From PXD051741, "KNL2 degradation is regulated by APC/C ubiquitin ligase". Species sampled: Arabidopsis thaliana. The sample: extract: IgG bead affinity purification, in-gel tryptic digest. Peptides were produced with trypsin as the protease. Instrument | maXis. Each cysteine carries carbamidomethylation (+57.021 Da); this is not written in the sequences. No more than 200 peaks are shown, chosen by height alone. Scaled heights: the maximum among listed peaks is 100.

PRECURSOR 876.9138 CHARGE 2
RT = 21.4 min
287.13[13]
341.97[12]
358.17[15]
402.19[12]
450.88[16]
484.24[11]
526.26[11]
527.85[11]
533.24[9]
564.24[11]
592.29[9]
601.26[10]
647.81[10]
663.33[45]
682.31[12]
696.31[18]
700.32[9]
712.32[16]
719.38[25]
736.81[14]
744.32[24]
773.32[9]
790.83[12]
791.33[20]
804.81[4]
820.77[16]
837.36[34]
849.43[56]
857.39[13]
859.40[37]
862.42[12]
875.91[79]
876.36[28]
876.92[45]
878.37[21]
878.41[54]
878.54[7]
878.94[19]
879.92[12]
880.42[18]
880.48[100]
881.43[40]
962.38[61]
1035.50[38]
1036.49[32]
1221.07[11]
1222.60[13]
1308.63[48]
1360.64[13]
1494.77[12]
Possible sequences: {"SAQASSSVGESVAQTSEK": 0.90}
PTMs: none; Precursor error: -2.5 ppm; Intensity explained: 27%; Protein match: Fe-S cluster assembly factor HCF101, chloroplastic (HCF101, Q6STH5); Location: 64-81; Order not fixed by the main ion series: S1-Q3, S6-V8, G9-E10, S11-V12, Q14-K18
What each peak is:
mz,ion
849.43,y8
1308.63,y13
876.92,p^2
663.33,y6
1035.50,y10
1036.49,y10 M+1
358.17,b4
287.13,b3
601.26,b7-H2O
700.32,b8-H2O
592.29,y5